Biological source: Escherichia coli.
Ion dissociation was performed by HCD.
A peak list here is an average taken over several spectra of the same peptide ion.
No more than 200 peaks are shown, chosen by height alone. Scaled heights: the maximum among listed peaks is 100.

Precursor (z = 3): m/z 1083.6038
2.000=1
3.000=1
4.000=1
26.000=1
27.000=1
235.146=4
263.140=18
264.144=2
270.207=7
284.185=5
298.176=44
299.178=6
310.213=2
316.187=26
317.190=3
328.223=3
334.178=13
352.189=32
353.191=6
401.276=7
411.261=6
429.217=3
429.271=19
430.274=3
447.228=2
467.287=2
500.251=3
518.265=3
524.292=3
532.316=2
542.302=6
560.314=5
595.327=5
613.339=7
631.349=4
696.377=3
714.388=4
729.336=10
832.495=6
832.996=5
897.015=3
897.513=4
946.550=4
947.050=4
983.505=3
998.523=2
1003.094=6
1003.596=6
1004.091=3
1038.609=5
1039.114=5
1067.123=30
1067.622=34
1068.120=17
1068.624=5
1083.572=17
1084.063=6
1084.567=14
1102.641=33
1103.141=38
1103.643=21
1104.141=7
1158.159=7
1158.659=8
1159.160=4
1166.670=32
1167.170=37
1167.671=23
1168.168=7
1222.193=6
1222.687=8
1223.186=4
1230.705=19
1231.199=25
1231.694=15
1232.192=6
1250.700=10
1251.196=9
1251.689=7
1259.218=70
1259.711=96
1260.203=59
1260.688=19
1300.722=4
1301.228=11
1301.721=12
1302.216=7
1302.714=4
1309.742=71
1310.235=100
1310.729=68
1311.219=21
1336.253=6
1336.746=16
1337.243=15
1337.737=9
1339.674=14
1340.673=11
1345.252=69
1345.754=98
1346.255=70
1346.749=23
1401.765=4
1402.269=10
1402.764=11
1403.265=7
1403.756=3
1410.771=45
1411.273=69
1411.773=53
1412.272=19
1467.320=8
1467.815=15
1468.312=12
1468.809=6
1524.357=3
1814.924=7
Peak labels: 998.523 y8, 832.495 y14 2+, 897.015 y15 2+, 946.550 y16 2+, 1003.094 y17 2+, 1038.609 y18 2+, 1067.123 y19 2+, 1102.641 y20 2+, 1166.670 y21 2+, 1230.705 y22 2+, 1259.218 y23 2+, 1309.742 y24 2+, 1345.252 y25 2+, 1410.771 y26 2+, 1467.320 y27 2+, 316.187 b3, 429.271 b4, 560.314 b5, 631.349 b6, 1158.159 y21-NH3 2+, 1222.193 y22-NH3 2+, 1300.722 y24-H2O 2+, 1301.228 y24-NH3 2+, 1336.253 y25-H2O 2+, 1336.746 y25-NH3 2+, 1401.765 y26-H2O 2+, 1402.269 y26-NH3 2+, 298.176 b3-H2O, 411.261 b4-H2O, 542.302 b5-H2O, 613.339 b6-H2O, 714.388 b7-H2O, 401.276 a4, 532.316 a5, 310.213 int(TLL-H2O), 328.223 int(TLL), 299.178 b3-H2O isotope, 317.190 b3 isotope, 430.274 b4 isotope, 832.996 y14 2+ isotope, 897.513 y15 2+ isotope, 947.050 y16 2+ isotope, 1003.596 y17 2+ isotope, 1004.091 y17 2+ 2nd isotope, 1039.114 y18 2+ isotope, 1067.622 y19 2+ isotope, 1068.120 y19 2+ 2nd isotope, 1068.624 y19 2+ 3rd isotope, 1103.141 y20 2+ isotope, 1103.643 y20 2+ 2nd isotope, 1104.141 y20 2+ 3rd isotope, 1158.659 y21-NH3 2+ isotope, 1159.160 y21-NH3 2+ 2nd isotope, 1167.170 y21 2+ isotope, 1167.671 y21 2+ 2nd isotope, 1168.168 y21 2+ 3rd isotope, 1222.687 y22-NH3 2+ isotope, 1223.186 y22-NH3 2+ 2nd isotope, 1231.199 y22 2+ isotope, 1231.694 y22 2+ 2nd isotope, 1232.192 y22 2+ 3rd isotope, 1259.711 y23 2+ isotope, 1260.203 y23 2+ 2nd isotope, 1260.688 y23 2+ 3rd isotope, 1301.721 y24-NH3 2+ isotope, 1302.216 y24-NH3 2+ 2nd isotope, 1302.714 y24-NH3 2+ 3rd isotope, 1310.235 y24 2+ isotope, 1310.729 y24 2+ 2nd isotope, 1311.219 y24 2+ 3rd isotope, 1337.243 y25-NH3 2+ isotope, 1337.737 y25-NH3 2+ 2nd isotope, 1345.754 y25 2+ isotope, 1346.255 y25 2+ 2nd isotope, 1346.749 y25 2+ 3rd isotope, 1402.764 y26-NH3 2+ isotope, 1403.265 y26-NH3 2+ 2nd isotope, 1403.756 y26-NH3 2+ 3rd isotope, 1411.273 y26 2+ isotope, 1411.773 y26 2+ 2nd isotope, 1412.272 y26 2+ 3rd isotope, 1467.815 y27 2+ isotope, 1468.312 y27 2+ 2nd isotope, 1468.809 y27 2+ 3rd isotope
ID: TTLLMATGQQAGALVEALLVLRNHNLIMTR (0.99)
Molecular formula: C141H246N42O41S2
Calculated mass: 3247.7897 Da
Intensity explained: 88%
Organism: Escherichia coli